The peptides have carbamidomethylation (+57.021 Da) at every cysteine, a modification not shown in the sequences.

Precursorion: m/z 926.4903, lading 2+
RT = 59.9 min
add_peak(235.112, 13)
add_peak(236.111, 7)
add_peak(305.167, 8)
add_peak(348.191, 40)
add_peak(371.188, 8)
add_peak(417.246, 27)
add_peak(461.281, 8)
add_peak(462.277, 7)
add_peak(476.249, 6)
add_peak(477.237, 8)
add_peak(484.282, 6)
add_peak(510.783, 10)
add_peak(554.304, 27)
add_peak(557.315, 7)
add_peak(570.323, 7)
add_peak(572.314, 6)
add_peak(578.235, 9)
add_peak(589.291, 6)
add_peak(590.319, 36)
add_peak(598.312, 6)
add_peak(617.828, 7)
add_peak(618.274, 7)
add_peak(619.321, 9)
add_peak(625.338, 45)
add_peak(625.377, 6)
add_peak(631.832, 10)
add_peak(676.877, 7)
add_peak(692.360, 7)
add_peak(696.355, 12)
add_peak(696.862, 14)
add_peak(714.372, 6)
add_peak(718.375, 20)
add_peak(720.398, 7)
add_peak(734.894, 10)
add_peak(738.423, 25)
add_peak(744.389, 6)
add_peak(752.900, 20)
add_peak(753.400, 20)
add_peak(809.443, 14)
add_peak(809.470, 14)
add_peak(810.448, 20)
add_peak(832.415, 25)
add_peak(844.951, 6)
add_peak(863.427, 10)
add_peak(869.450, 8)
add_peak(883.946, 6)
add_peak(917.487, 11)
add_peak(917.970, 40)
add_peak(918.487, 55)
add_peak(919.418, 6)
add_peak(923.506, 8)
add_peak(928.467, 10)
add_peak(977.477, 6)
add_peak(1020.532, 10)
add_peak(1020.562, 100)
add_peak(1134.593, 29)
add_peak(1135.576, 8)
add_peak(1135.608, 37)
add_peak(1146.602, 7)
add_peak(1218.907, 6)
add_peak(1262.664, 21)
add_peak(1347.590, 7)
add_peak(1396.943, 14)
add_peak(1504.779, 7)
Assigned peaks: b2 at 235.11, b3 at 348.19, y3 at 417.25, b4 at 461.28, y9++ at 510.78, y4 at 554.30, b5-H2O at 572.31, b5 at 590.32, y5 at 625.34, y11++ at 631.83, y12++ at 696.36, y12++ iso1 at 696.86, b6 at 718.38, y6 at 738.42, y13-NH3++ at 744.39, y13++ at 752.90, y13++ iso1 at 753.40, y14++ at 809.44, y7 at 809.47, b7 at 832.42, precursor-H2O++ at 917.49, precursor-NH3++ at 917.97, y8 at 923.51, y9 at 1020.56, y10 at 1134.59, y11 at 1262.66, y13 at 1504.78
Potential peptides:
- SFILEQNPNALAHLER 99%
PTMs: none
Chemical formula: C82H130N24O25
Error: +1.2 ppm
Share of listed intensity explained: 62%
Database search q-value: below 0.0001
Measured neutral mass: 1850.966 Da

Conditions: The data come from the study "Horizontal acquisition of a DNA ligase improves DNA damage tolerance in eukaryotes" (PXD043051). Organism: Adineta vaga. Sample details: material: whole animal soluble protein extract. enzyme=trypsin. Instrument for these spectra: timsTOF Pro.